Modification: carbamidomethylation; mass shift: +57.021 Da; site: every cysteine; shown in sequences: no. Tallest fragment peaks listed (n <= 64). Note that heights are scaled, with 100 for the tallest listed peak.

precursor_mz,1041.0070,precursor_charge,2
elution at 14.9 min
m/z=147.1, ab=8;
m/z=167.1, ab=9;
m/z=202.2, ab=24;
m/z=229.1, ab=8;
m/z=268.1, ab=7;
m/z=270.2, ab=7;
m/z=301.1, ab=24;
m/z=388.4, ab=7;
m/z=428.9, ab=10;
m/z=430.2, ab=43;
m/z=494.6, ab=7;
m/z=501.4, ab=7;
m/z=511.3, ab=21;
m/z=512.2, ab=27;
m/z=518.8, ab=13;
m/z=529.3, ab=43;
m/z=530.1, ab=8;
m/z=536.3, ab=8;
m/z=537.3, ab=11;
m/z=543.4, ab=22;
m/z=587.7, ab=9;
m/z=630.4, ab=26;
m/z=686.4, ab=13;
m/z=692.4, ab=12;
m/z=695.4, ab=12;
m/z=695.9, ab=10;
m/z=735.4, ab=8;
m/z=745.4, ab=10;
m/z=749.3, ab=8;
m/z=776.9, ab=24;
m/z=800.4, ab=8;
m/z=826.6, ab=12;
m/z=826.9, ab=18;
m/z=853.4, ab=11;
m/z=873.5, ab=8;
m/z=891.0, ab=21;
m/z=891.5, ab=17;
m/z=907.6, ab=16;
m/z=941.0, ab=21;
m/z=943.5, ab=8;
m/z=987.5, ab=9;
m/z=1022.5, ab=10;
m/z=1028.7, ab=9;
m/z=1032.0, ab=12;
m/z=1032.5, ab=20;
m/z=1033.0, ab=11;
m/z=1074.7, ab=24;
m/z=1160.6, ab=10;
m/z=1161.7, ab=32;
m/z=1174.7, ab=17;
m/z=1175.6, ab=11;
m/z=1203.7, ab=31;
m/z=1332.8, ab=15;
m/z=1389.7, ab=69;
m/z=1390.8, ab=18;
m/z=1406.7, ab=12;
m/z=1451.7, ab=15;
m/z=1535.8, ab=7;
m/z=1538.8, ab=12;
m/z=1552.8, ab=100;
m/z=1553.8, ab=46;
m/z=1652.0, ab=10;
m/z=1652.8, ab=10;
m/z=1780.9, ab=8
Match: SNVEVYGEESNKDSPSIVK
Probability: 99%
Alternative assignments: n/a
Theoretical neutral mass: 2079.9960 Da
Precursor error: +1.6 ppm
Intensity explained: 70%
From protein: Signal recognition particle 54 kDa protein (srp54, A9A214)
Taxon: Nitrosopumilus maritimus
Order not fixed by the main ion series: S1-N2, P15-V18
Assigned peaks:
m/z=147.1, ab=8, ion=y1;
m/z=167.1, ab=9, ion=?;
m/z=202.2, ab=24, ion=b2;
m/z=229.1, ab=8, ion=y2-NH3;
m/z=268.1, ab=7, ion=?;
m/z=270.2, ab=7, ion=?;
m/z=301.1, ab=24, ion=b3;
m/z=388.4, ab=7, ion=?;
m/z=428.9, ab=10, ion=?;
m/z=430.2, ab=43, ion=b4;
m/z=494.6, ab=7, ion=y9(2+);
m/z=501.4, ab=7, ion=a5;
m/z=511.3, ab=21, ion=b5-H2O;
m/z=512.2, ab=27, ion=b5-NH3;
m/z=518.8, ab=13, ion=?;
m/z=529.3, ab=43, ion=b5;
m/z=530.1, ab=8, ion=b5+i;
m/z=536.3, ab=8, ion=?;
m/z=537.3, ab=11, ion=?;
m/z=543.4, ab=22, ion=y5;
m/z=587.7, ab=9, ion=?;
m/z=630.4, ab=26, ion=y6;
m/z=686.4, ab=13, ion=y13-H2O(2+);
m/z=692.4, ab=12, ion=b6;
m/z=695.4, ab=12, ion=y13(2+);
m/z=695.9, ab=10, ion=?;
m/z=735.4, ab=8, ion=?;
m/z=745.4, ab=10, ion=y7;
m/z=749.3, ab=8, ion=b7;
m/z=776.9, ab=24, ion=y14(2+);
m/z=800.4, ab=8, ion=?;
m/z=826.6, ab=12, ion=y15(2+);
m/z=826.9, ab=18, ion=?;
m/z=853.4, ab=11, ion=?;
m/z=873.5, ab=8, ion=y8;
m/z=891.0, ab=21, ion=y16(2+);
m/z=891.5, ab=17, ion=?;
m/z=907.6, ab=16, ion=?;
m/z=941.0, ab=21, ion=?;
m/z=943.5, ab=8, ion=?;
m/z=987.5, ab=9, ion=y9;
m/z=1022.5, ab=10, ion=?;
m/z=1028.7, ab=9, ion=?;
m/z=1032.0, ab=12, ion=prec-H2O(2+);
m/z=1032.5, ab=20, ion=?;
m/z=1033.0, ab=11, ion=?;
m/z=1074.7, ab=24, ion=y10;
m/z=1160.6, ab=10, ion=?;
m/z=1161.7, ab=32, ion=?;
m/z=1174.7, ab=17, ion=?;
m/z=1175.6, ab=11, ion=?;
m/z=1203.7, ab=31, ion=y11;
m/z=1332.8, ab=15, ion=y12;
m/z=1389.7, ab=69, ion=y13;
m/z=1390.8, ab=18, ion=y13+i;
m/z=1406.7, ab=12, ion=?;
m/z=1451.7, ab=15, ion=b13;
m/z=1535.8, ab=7, ion=y14-NH3;
m/z=1538.8, ab=12, ion=b14;
m/z=1552.8, ab=100, ion=y14;
m/z=1553.8, ab=46, ion=y14+i;
m/z=1652.0, ab=10, ion=y15;
m/z=1652.8, ab=10, ion=y15+i;
m/z=1780.9, ab=8, ion=y16

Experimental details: The sample is from Nitrosopumilus maritimus SCM1. The sample: strain: SCM1; material: whole cells; medium: trace metal clean medium with 1 mM ammonia. Protease: trypsin. Which instrument? Orbitrap Fusion. MS2 resolution: low (0.5 m/z tolerance).